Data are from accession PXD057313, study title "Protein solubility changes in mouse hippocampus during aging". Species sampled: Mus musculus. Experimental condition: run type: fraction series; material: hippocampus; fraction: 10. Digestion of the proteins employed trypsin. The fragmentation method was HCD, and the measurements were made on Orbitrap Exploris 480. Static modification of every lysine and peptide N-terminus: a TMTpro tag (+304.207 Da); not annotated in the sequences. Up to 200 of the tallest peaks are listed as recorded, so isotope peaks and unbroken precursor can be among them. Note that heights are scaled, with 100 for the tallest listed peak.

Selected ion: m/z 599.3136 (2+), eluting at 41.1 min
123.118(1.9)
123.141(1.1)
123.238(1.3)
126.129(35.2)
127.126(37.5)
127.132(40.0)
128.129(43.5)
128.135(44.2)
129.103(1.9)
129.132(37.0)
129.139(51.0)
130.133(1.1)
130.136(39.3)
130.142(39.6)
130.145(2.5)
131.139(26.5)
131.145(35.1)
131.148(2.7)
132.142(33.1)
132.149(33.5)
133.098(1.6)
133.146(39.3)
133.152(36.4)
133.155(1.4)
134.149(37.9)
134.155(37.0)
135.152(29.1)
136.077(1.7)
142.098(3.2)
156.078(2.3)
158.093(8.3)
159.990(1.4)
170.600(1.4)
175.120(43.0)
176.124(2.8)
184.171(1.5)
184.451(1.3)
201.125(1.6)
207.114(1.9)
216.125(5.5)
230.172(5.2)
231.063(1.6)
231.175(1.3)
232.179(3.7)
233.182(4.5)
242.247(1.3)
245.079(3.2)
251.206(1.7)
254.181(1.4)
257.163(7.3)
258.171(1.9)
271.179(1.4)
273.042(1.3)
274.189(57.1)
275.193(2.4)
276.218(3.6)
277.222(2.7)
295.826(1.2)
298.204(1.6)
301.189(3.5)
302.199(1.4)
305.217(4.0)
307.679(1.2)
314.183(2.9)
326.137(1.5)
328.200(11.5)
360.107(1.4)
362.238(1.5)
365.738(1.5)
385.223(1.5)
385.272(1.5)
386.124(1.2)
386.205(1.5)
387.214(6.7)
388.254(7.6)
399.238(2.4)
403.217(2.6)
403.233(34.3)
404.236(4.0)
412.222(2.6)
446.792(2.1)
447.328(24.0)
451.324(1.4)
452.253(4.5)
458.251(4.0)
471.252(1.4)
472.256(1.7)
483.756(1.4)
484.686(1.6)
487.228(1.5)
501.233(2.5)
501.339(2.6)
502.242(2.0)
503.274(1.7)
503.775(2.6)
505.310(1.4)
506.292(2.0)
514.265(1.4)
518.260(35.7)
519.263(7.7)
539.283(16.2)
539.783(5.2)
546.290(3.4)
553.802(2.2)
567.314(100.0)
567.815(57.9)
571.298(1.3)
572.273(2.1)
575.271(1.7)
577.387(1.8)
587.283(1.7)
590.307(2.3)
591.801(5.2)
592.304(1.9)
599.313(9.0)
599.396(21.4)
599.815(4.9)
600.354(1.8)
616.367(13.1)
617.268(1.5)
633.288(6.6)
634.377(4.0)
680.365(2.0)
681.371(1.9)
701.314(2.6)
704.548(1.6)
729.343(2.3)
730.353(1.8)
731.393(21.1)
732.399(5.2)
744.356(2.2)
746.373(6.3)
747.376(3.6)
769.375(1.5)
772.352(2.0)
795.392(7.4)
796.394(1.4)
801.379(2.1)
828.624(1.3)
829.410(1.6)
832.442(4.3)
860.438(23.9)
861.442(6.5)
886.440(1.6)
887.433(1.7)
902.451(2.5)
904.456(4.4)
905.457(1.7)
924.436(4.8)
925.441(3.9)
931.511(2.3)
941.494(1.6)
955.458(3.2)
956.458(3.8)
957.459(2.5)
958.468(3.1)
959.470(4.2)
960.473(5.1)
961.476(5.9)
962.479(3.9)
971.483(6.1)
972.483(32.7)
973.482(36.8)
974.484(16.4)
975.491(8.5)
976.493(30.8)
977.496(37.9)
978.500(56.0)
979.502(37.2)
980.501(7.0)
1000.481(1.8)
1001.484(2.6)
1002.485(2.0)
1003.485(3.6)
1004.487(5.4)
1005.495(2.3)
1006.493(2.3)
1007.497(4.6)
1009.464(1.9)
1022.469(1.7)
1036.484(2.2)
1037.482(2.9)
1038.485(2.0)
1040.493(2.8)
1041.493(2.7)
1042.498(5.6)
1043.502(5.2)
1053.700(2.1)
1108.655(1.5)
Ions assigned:
m/z 175.120: y1 +R
m/z 274.189: y2 +V
m/z 403.233: y3 +E
m/z 518.260: y4 +D
m/z 633.288: y5 +D
m/z 746.373: y6 +I
m/z 452.253: b1 +M[Oxidation]
m/z 680.365: b3 +ID
m/z 795.392: b4 +D
m/z 924.436: b5 +E
m/z 158.093: y1-NH3
m/z 257.163: y2-NH3
m/z 385.223: y3-H2O
m/z 386.205: y3-NH3
m/z 501.233: y4-NH3
m/z 729.343: y6-NH3
m/z 501.339: b2-CH4SO
m/z 616.367: b3-CH4SO
m/z 731.393: b4-CH4SO
m/z 860.438: b5-CH4SO
m/z 567.314: precursor-CH4SO²⁺
m/z 590.307: precursor-H2O²⁺
m/z 599.313: precursor²⁺
m/z 360.107: internal DDE
m/z 305.217: whole tag
m/z 126.129: tag reporter
m/z 127.126: tag reporter
m/z 127.132: tag reporter
m/z 128.129: tag reporter
m/z 128.135: tag reporter
m/z 129.132: tag reporter
m/z 129.139: tag reporter
m/z 130.133: tag reporter
m/z 130.136: tag reporter
m/z 130.142: tag reporter
m/z 130.145: tag reporter
m/z 131.139: tag reporter
m/z 131.145: tag reporter
m/z 131.148: tag reporter
m/z 132.142: tag reporter
m/z 132.149: tag reporter
m/z 133.146: tag reporter
m/z 133.152: tag reporter
m/z 133.155: tag reporter
m/z 134.149: tag reporter
m/z 134.155: tag reporter
m/z 135.152: tag reporter
m/z 176.124: y1 iso1
m/z 275.193: y2 iso1
m/z 404.236: y3 iso1
m/z 519.263: y4 iso1
m/z 567.815: precursor-CH4SO²⁺ iso1
m/z 599.815: precursor²⁺ iso1
m/z 730.353: y6-NH3 iso1
m/z 732.399: b4-CH4SO iso1
m/z 747.376: y6 iso1
m/z 796.394: b4 iso1
m/z 861.442: b5-CH4SO iso1
m/z 925.441: b5 iso1
Peptide: M[Oxidation]IDDEVR, probability 99%
PTMs: oxidation on M1; Formula: C43[13C]7H85N11[15N]2O18S; Calculated mass: 1196.6032 Da; Precursor error: +7.9 ppm; Measured neutral mass: 1196.613 Da; Order not fixed by the main ion series: none